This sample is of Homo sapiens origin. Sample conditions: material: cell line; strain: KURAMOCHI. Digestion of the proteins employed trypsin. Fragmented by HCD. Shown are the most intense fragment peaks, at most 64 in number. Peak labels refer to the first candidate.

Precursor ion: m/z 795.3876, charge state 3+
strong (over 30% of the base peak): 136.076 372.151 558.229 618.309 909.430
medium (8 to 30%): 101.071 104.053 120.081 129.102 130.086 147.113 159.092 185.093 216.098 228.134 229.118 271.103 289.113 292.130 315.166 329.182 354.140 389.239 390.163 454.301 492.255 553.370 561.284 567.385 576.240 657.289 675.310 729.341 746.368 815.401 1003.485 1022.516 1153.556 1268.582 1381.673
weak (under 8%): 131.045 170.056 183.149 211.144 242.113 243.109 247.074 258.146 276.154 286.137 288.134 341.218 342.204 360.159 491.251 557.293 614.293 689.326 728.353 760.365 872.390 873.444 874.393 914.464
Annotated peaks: 909.43 y8, 618.31 y6, 372.15 b4-H2O, 136.08 imm Y, 558.23 b5-H2O, 729.34 y7-NH3, 746.37 y7, 675.31 b6, 1022.52 y9, 216.10 int. SQ, 1268.58 y11, 104.05 imm M, 147.11 y1, 271.10 b3-H2O, 1381.67 y12, 329.18 int. SQI, 129.10 y1-H2O, 289.11 b3, 101.07 imm Q, 390.16 b4, 1003.49 b9, 389.24 y3, 130.09 y1-NH3, 576.24 b5, 292.13 int. YQ, 561.28 y5, 159.09 imm W, 229.12 int. LD, 315.17 int. VSQ, 1153.56 y10, 243.11 int. QGG, 288.13 int. TW, 258.15 y2-H2O, 170.06 b2-H2O, 131.05 b1, 276.15 y2, 342.20 int. ILD, 360.16 int. LDM, 872.39 b8-H2O, 728.35 y7-H2O, 247.07 int. DM
Possible sequences:
#1 (carb)-SGTTWVSQILDMIYQGGDLEK | 99%
PTMs: carbamylation on the N-terminus
Chemical formula: C104H162N26O36S
Intensity explained: 77%
Cleavages seen: 16 of 20